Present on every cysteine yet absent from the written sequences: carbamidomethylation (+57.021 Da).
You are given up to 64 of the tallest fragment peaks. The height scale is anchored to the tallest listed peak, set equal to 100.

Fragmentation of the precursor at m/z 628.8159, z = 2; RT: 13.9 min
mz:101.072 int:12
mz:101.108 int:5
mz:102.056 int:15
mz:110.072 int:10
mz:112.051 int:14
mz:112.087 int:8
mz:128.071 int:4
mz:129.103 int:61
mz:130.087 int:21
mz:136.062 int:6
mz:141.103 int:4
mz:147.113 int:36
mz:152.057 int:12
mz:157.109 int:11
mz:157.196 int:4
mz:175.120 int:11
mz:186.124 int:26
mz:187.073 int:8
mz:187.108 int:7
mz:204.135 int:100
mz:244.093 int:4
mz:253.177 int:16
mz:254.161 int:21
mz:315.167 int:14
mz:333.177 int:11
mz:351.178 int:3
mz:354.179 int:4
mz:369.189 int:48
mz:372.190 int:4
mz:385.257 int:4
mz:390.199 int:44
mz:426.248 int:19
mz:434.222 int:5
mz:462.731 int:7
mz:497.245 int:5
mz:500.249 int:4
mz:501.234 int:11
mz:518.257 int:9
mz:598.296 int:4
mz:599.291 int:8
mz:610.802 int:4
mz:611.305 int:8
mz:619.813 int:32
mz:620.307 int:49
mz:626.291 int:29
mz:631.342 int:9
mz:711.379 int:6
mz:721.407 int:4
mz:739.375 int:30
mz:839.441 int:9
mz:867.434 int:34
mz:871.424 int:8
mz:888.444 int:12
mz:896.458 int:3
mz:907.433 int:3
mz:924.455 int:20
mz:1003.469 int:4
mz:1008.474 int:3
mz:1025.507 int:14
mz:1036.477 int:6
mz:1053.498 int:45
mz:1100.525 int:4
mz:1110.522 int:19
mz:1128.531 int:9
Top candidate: RPDQQ[Deamidated]LQGEGK
Chance of being right: 95%
Lower-ranked matches: none found
Mods: deamidation on Q5
Elemental formula: C51H85N17O20
Intensity explained: 84%
Protein match: SERPINE1 mRNA-binding protein 1 (SERBP1, Q8NC51)
Organism: Homo sapiens
Observed mass: 1255.617 Da
Order not shown by the fragments: none
Fragment annotation: 147.113 (y1), 204.135 (y2), 333.177 (y3), 390.199 (y4), 518.257 (y5), 631.342 (y6), 888.444 (y8), 1003.469 (y9), 1100.525 (y10), 254.161 (b2), 369.189 (b3), 497.245 (b4), 626.291 (b5), 739.375 (b6), 867.434 (b7), 434.222 (b7^2), 924.455 (b8), 462.731 (b8^2), 1053.498 (b9), 1110.522 (b10), 129.103 (y1-H2O), 130.087 (y1-NH3), 186.124 (y2-H2O), 187.108 (y2-NH3), 315.167 (y3-H2O), 372.190 (y4-H2O), 500.249 (y5-H2O), 501.234 (y5-NH3), 871.424 (y8-NH3), 351.178 (b3-H2O), 907.433 (b8-NH3), 1036.477 (b9-NH3), 598.296 (a5), 711.379 (a6), 839.441 (a7), 896.458 (a8), 1025.507 (a9), 619.813 (precursor-H2O^2), 620.307 (precursor-NH3^2), 187.073 (internal GE), 244.093 (internal DQ), 101.072 (immonium Q), 101.108 (immonium K), 102.056 (immonium E), 112.087 (immonium R-NH3)

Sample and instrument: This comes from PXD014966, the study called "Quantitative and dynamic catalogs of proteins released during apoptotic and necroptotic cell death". The material is from Homo sapiens. The study maps proteins released by human myeloid cells undergoing TNF-induced apoptosis or necroptosis using label-free proteomics in time-course experiments. These runs are total proteomes of cells treated with vehicle, a caspase inhibitor, or TNF plus a SMAC mimetic for 1 to 7 hours. Sample details: treatment: vehicle (DMSO); time: 7 h; method: label-free. enzyme=trypsin. Fragmentation by HCD.